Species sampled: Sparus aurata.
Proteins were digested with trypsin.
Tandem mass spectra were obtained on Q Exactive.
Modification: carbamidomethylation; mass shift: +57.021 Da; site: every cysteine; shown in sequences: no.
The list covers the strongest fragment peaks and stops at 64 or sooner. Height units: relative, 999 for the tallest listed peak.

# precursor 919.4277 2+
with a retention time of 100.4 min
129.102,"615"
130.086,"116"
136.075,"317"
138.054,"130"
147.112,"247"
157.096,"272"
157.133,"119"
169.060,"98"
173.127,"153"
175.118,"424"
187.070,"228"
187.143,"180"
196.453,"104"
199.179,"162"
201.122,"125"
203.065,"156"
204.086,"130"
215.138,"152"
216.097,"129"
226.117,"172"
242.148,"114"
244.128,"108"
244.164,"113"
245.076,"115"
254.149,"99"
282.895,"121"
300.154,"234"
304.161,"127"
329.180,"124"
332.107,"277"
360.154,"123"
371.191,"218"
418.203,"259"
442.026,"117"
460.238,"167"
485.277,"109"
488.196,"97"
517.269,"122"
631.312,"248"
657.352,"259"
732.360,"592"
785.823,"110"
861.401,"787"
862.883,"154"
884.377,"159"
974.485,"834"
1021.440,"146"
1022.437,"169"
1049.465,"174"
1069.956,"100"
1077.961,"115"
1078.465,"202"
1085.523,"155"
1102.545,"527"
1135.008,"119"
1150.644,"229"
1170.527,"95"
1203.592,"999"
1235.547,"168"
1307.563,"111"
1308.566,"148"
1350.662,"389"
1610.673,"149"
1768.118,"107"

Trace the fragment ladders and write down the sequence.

Precursor at m/z 919.4277 and 2+, hence neutral mass 1836.841 Da.

In the y series, reading runs from the C-terminus and begins at water plus a proton (19.018):
y1 175.118: +156.100 = R
y2 304.161: +129.043 = E
y3 418.203: +114.042 = N
y4 517.269: +99.066 = V
y5 631.312: +114.043 = N
y6 732.360: +101.048 = T
y7 861.401: +129.041 = E
y8 974.485: +113.084 = L/I
y9 1102.545: +128.060 = Q
y10 1203.592: +101.047 = T
y11 1350.662: +147.070 = F
Gap from the last y ion to MH+: 487.19 = a stretch that the mass alone does not identify

b ladder, read from the N-terminal end, beginning with a proton (1.007):
b? 157.096: +156.089 = possibly R, or G + V (order not shown)
b? 244.128: +87.032 = S
b? 488.196: +244.068 = possibly D + E (order not shown)

Result: <gap 156.089>S<gap 244.068>FTQLETNVNER, incomplete where a mass is shown. I and L are not distinguished.

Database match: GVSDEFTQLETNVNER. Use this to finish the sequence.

- GV: calculated 156.090, observed 156.089
- DE: calculated 244.070, observed 244.068
The peptide's calculated mass is 1836.849 Da.

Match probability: 0.99
Annotation:
175.118: y1
304.161: y2
418.203: y3
517.269: y4
631.312: y5
732.360: y6
861.401: y7
974.485: y8
1102.545: y9
1203.592: y10
1350.662: y11
157.096: b2
244.128: b3
488.196: b5
1085.523: y9-NH3
226.117: b3-H2O
129.102: a2
203.065: SD internal
216.097: TN internal
242.148: QL internal
245.076: DE internal
332.107: SDE internal
371.191: QLE internal